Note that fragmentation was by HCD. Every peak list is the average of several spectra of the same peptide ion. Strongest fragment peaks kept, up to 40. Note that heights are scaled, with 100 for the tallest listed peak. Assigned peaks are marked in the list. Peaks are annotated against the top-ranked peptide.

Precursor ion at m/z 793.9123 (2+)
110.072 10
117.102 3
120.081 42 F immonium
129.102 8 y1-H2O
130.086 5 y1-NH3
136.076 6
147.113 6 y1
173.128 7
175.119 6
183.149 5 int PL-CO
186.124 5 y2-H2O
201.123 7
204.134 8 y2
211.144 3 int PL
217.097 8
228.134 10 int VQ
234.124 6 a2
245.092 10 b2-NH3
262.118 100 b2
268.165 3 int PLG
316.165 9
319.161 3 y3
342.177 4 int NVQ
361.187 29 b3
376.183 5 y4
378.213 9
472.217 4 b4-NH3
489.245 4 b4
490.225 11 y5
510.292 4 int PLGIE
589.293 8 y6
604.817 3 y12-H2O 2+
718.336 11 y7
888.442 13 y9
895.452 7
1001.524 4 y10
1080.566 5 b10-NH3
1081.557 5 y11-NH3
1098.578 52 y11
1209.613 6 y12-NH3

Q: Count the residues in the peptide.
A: Number of residues: 15.

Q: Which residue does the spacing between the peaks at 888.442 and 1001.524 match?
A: The two peaks differ by 113.082; this matches leucine or isoleucine (L/I), residue mass 113.084.

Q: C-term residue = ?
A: K, that is, lysine.

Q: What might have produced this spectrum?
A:
  FNVQPLGIEVNGN[+0.9840]GK [99%]

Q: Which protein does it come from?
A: Glutamate synthase [NADPH] small chain (gltD, P09832), residues 344 to 358.